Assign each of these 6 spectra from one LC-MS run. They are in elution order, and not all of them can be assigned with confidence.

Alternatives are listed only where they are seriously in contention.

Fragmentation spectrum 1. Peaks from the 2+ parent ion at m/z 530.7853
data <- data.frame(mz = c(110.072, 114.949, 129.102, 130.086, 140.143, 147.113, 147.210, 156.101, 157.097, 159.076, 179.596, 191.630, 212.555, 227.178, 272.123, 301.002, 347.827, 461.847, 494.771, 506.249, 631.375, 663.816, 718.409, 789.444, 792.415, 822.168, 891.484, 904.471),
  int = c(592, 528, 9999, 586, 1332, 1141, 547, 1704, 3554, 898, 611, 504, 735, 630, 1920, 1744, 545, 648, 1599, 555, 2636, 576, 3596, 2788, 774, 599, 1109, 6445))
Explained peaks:
147.113: y1 +K
631.375: y5
718.409: y6 +S
789.444: y7 +A
904.471: y8 +D
157.097: b2 +GV
272.123: b3 +D
130.086: y1-NH3
129.102: a2
159.076: int(AS)
Top candidate: GVDASGNK(lac)IK (highly likely, 85%)
Molecular formula: C44H77N13O17
Monoisotopic mass: 1059.5560 Da
Precursor mass error: +0.0 ppm

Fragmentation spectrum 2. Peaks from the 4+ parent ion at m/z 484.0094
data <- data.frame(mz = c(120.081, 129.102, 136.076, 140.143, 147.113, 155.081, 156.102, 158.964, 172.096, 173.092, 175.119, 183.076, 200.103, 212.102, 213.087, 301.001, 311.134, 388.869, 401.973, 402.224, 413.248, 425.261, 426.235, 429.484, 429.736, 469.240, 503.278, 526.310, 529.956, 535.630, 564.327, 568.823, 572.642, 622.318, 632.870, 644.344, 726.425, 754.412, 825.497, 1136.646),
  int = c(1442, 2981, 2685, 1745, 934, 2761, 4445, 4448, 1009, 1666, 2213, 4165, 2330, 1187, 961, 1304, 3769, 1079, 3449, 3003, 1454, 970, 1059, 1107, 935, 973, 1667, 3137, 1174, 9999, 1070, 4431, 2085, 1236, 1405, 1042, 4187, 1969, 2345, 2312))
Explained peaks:
175.119: y1 +R
425.261: y3 +HL
526.310: y4 +T
726.425: y5 +K(lac)
825.497: y6 +V
413.248: y6²⁺
1136.646: y9 +PDV
568.823: y9²⁺
632.870: y10²⁺ +K
754.412: y12²⁺ +NE
503.278: y12³⁺
535.630: y13³⁺ +P
401.973: y13⁴⁺
183.076: b2-H2O
311.134: b3-H2O
173.092: a2
200.103: int(AQ)
212.102: int(PN)
213.087: int(PD)
469.240: int(PNEK)
402.224: y13⁴⁺+i
Top candidate: EAQPNEKPDVVK(lac)THLR (highly likely, 90%)
Molecular formula: C83H137N25O28
Monoisotopic mass: 1932.0065 Da
Precursor mass error: +1.0 ppm

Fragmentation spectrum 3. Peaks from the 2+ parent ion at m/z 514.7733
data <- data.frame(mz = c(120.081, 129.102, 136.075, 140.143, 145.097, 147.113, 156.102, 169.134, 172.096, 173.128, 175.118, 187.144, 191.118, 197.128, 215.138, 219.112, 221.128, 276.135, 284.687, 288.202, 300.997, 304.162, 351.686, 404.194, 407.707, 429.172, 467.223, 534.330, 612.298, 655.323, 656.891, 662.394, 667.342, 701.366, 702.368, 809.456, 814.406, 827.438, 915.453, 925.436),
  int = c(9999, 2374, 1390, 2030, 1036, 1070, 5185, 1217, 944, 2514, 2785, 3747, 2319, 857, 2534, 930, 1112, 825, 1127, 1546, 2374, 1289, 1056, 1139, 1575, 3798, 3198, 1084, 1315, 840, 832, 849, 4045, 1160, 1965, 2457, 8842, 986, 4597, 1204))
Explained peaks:
175.118: y1 +R
304.162: y2 +E
467.223: y3 +Y
667.342: y4 +K(lac)
814.406: y5 +F
407.707: y5²⁺
915.453: y6 +T
215.138: b2 +LT
197.128: b2-H2O
187.144: a2
612.298: int(TFK(lac)Y)
120.081: Imm-F
136.075: Imm-Y
Top candidate: LTFK(lac)YER (highly likely, 90%)
Molecular formula: C48H73N11O14
Monoisotopic mass: 1027.5338 Da
Precursor mass error: -1.7 ppm

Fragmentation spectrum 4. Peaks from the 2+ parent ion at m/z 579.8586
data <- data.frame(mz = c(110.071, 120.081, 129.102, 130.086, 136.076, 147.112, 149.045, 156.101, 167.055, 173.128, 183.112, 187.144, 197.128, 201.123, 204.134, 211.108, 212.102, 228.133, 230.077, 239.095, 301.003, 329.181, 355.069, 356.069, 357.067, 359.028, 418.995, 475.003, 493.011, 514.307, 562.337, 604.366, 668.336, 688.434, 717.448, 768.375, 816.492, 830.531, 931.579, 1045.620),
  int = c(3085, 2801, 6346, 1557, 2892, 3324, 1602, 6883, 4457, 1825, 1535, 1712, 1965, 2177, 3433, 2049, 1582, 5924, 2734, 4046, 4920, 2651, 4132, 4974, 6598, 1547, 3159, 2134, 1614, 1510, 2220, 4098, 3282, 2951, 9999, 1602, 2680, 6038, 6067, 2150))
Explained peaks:
147.112: y1 +K
204.134: y2 +G
604.366: y5 +K(lac)TV
717.448: y6 +L
830.531: y7 +L
931.579: y8 +T
1045.620: y9 +N
228.133: b2 +LN
329.181: b3 +T
129.102: y1-H2O
130.086: y1-NH3
514.307: y9-H2O²⁺
211.108: b2-NH3
Top candidate: LNTLLK(lac)TVGK (highly likely, 90%)
Molecular formula: C52H95N13O16
Monoisotopic mass: 1157.7020 Da
Precursor mass error: +0.6 ppm

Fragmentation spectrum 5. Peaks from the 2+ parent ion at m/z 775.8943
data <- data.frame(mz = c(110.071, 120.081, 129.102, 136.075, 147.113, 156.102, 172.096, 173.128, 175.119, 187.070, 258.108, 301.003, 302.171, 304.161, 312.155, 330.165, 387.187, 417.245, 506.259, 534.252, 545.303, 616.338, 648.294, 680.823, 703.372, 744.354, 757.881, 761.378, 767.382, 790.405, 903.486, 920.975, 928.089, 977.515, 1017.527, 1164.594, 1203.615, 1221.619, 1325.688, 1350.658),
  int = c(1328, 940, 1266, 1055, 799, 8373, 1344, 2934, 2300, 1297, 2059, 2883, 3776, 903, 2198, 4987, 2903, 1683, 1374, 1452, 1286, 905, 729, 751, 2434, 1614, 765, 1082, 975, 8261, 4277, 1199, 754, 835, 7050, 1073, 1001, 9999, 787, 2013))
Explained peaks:
175.119: y1 +R
304.161: y2 +E
417.245: y3 +I
545.303: y4 +Q
616.338: y5 +A
703.372: y6 +S
790.405: y7 +S
903.486: y8 +L
1017.527: y9 +N
1164.594: y10 +F
1221.619: y11 +G
1350.658: y12 +E
330.165: b2 +K(lac)E
387.187: b3 +G
534.252: b4 +F
648.294: b5 +N
761.378: b6 +L
1203.615: y11-H2O
312.155: b2-H2O
744.354: b6-NH3
173.128: a1
302.171: a2
506.259: a4
767.382: parent-NH3²⁺
187.070: int(EG)
120.081: Imm-F
Top candidate: K(lac)EGFNLSSAQIER (highly likely, 90%)
Molecular formula: C66H107N19O24
Monoisotopic mass: 1549.7736 Da
Precursor mass error: +0.3 ppm

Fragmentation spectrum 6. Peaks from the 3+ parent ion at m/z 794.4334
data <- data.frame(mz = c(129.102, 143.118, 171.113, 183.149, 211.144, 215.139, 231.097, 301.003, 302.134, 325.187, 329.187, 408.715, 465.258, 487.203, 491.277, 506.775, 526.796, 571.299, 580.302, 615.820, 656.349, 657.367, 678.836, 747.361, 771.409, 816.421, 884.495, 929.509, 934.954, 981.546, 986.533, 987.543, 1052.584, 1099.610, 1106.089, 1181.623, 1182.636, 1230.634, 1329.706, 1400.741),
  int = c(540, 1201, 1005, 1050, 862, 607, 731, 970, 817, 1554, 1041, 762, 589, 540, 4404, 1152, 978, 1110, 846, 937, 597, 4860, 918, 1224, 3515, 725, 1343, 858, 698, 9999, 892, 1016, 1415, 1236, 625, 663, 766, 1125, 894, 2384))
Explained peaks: none
Top candidate: no peptide assigned

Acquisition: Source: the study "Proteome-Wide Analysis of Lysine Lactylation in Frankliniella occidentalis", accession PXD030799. The sample was obtained from Frankliniella sp. BIOUG14947-G11. Experimental condition: material: whole insect; extract: anti-lactyllysine immunoaffinity enrichment. The protease here was trypsin. Run on Q Exactive HF, fragmented with HCD.